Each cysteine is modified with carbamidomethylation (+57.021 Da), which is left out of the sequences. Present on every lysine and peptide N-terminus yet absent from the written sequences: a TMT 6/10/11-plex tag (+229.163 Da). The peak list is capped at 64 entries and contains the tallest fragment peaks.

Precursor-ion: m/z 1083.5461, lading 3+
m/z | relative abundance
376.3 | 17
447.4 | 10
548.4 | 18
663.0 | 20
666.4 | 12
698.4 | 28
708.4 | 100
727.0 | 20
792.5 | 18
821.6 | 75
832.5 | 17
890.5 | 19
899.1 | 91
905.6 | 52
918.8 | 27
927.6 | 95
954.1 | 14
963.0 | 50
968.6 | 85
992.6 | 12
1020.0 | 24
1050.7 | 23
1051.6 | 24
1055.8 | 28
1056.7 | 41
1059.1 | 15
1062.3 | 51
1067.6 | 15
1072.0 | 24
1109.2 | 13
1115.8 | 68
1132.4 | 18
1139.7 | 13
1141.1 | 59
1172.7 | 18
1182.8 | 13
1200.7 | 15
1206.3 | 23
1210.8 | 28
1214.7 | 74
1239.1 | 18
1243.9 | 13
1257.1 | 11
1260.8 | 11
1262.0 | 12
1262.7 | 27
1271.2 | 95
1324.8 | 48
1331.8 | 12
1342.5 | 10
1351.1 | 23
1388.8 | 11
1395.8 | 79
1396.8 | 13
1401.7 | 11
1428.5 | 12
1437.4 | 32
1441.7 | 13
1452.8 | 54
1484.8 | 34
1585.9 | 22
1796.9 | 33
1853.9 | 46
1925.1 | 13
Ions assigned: 376.3 y1 | 447.4 y2 | 548.4 y3 | 708.4 y4 | 821.6 y5 | 968.6 y6 | 1115.8 y7 | 1243.9 y8 | 1484.8 y11 | 1585.9 y12 | 1796.9 y14 | 899.1 y14++ | 1853.9 y15 | 927.6 y15++ | 1925.1 y16 | 963.0 y16++ | 1020.0 y17++ | 1055.8 y18++ | 1172.7 y20++ | 1441.7 y26++ | 792.5 b6 | 905.6 b7 | 992.6 b8 | 1139.7 b9 | 1210.8 b10 | 1324.8 b11 | 663.0 b11++ | 1395.8 b12 | 698.4 b12++ | 1452.8 b13 | 727.0 b13++ | 832.5 b15++ | 1067.6 b20++ | 1141.1 b21++ | 1214.7 b22++ | 1271.2 b23++ | 1351.1 b24++ | 1401.7 b25++ | 1437.4 b26++ | 954.1 y16-H2O++ | 1396.8 b12 isotope
Possible sequences:
1. HTGPGILSM(+15.99)ANAGPNTN(-17.03)GSQFFICTAK (prob. 0.65)
2. none of these (prob. 0.35)

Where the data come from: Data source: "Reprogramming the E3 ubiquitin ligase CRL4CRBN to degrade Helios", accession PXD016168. Taxonomy: Homo sapiens. Recorded for this sample: run type: fraction series; strain: Jurkat; material: cells; health: T-cell acute lymphoblastic leukemia cell line; time: 4 hours; tmt channels: vehicle (DMSO) x3, ALV1 1 µM, ALV2 1 µM; fraction: 17. Digestion enzyme: trypsin. The fragmentation method was CID, and the measurements were made on Orbitrap Fusion Lumos. Fragment masses are of low resolution, good to about 0.5 m/z.